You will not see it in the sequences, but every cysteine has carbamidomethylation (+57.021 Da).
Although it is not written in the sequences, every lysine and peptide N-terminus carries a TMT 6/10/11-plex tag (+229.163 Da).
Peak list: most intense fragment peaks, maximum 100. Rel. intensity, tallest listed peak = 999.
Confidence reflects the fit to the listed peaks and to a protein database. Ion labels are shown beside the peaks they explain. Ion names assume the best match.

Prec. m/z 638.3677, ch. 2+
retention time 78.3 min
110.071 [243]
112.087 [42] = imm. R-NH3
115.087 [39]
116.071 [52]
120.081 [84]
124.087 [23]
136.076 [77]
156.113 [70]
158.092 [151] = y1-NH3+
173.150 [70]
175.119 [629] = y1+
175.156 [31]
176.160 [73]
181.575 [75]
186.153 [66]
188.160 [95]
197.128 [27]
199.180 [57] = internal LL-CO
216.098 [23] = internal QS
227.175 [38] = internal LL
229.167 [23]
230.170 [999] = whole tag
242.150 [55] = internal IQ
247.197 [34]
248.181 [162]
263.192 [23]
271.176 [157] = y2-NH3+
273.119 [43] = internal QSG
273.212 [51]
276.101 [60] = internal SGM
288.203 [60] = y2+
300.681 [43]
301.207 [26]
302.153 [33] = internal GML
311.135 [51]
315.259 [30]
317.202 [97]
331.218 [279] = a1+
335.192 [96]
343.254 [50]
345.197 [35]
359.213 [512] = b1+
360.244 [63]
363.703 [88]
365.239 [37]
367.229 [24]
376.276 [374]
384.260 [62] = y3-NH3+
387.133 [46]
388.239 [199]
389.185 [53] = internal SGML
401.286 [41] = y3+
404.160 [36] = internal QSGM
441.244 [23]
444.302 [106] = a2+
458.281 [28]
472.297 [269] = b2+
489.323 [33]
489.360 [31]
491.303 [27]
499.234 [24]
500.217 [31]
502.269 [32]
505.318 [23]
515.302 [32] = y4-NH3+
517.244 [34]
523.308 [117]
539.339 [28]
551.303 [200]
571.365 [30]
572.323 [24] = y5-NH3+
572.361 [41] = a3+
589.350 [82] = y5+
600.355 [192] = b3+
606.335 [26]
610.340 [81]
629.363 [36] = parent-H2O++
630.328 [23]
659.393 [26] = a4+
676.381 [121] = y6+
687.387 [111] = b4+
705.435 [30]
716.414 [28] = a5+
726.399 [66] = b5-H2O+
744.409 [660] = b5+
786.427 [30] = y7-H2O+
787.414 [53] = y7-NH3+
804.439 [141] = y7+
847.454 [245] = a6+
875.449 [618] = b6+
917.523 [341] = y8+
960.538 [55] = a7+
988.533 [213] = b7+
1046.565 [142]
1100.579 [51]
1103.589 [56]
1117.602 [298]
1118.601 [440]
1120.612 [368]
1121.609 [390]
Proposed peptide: EIQSGMLLR (secure)
PTMs: only the fixed ones
Error: -0.9 ppm
Share of listed intensity explained: 57%
Observed mass: 1274.721 Da
Residues the ladder does not order: none

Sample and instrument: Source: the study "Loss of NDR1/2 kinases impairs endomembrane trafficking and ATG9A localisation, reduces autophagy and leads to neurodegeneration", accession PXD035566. organism=Mus musculus. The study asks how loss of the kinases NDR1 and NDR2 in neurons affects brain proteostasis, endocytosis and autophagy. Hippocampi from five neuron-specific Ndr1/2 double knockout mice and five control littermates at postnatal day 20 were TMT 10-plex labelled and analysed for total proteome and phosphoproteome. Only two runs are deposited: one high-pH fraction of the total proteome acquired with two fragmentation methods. The sample: strain: C57BL/6J background; material: hippocampus; time: postnatal day 20; extract: total proteome (phospho-enrichment flow-through), high-pH reversed-phase fraction; tmt mix: 5 control and 5 Ndr1/2 double knockout hippocampi; fraction: high-pH fraction 4. The enzyme used for digestion was trypsin. Tandem mass spectra were obtained on Orbitrap Eclipse by means of HCD fragmentation.